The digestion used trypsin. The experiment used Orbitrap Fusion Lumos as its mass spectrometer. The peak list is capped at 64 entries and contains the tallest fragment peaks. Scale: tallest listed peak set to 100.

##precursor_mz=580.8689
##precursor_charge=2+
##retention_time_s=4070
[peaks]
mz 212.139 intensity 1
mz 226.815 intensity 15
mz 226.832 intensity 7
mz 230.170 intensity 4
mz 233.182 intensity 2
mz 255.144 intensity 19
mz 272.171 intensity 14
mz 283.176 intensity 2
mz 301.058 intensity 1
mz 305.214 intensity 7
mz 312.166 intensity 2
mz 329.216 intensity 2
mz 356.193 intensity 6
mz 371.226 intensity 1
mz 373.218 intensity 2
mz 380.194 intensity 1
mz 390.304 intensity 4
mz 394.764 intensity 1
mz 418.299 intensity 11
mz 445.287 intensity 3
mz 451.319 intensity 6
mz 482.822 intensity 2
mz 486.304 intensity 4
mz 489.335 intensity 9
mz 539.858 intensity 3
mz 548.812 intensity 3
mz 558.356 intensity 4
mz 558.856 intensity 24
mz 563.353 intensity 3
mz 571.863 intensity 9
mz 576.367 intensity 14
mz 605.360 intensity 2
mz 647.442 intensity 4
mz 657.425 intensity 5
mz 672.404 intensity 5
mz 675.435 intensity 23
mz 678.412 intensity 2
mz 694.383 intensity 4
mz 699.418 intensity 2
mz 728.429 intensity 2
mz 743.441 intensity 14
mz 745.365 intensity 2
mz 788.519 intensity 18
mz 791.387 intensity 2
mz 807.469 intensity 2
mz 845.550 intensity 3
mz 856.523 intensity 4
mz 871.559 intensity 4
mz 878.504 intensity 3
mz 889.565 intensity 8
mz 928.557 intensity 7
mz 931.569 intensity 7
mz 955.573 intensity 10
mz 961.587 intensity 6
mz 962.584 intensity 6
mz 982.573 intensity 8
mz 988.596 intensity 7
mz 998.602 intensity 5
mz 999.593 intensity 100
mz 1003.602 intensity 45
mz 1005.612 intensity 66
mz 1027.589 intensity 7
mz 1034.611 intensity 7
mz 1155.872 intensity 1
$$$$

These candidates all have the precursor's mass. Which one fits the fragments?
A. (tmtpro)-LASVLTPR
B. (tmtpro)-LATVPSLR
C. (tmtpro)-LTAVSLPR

A, (tmtpro)-LASVLTPR.

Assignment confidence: fairly confident, 85%
Other possibilities: (tmtpro)-LASVITPR	doubtful, 5%; (tmtpro)-IASVITPR	doubtful, 5%
Identified fragments, assuming the first:
- 272.171: y2
- 373.218: y3
- 486.304: y4
- 672.404: y6
- 743.441: y7
- 418.299: b1
- 489.335: b2
- 576.367: b3
- 675.435: b4
- 788.519: b5
- 889.565: b6
- 255.144: y2-NH3
- 356.193: y3-NH3
- 558.356: b3-H2O
- 657.425: b4-H2O
- 871.559: b6-H2O
- 390.304: a1
- 647.442: a4
- 571.863: p-H2O^2
- 371.226: int ASVL
- 305.214: intact tag